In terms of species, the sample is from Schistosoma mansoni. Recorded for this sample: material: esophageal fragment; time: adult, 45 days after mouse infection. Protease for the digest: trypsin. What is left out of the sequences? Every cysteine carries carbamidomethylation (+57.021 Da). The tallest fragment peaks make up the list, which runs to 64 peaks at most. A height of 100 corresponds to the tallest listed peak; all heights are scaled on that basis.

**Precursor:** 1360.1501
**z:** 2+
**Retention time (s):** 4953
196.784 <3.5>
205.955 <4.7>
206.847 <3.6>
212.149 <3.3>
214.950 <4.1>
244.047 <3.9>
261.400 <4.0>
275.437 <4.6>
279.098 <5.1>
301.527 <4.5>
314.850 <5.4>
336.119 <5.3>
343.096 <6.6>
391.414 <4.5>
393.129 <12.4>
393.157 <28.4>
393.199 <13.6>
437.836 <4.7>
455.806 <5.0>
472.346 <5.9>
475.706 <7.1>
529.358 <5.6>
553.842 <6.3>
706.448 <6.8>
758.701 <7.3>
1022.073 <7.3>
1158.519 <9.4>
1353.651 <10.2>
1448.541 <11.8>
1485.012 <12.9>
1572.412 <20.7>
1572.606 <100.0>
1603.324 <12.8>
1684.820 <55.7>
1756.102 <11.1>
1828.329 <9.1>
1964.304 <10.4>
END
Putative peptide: YDGVWSVEVPYASAMENDYALVLK [90%]
Modifications: none | Monoisotopic mass: 2718.2887 Da | Share of listed intensity explained: 20% | Backbone bonds with an ion: 6 of 23 | Taxon: Schistosoma mansoni | Order taken from the database: Y1-D2, V4-V9, P10-A12, S13-D18, Y19-A20, L21-K24
What each peak is: y15 at 1684.82, y12 at 1353.65, y6 at 706.45, y4 at 472.35, b3 at 336.12, b2 at 279.10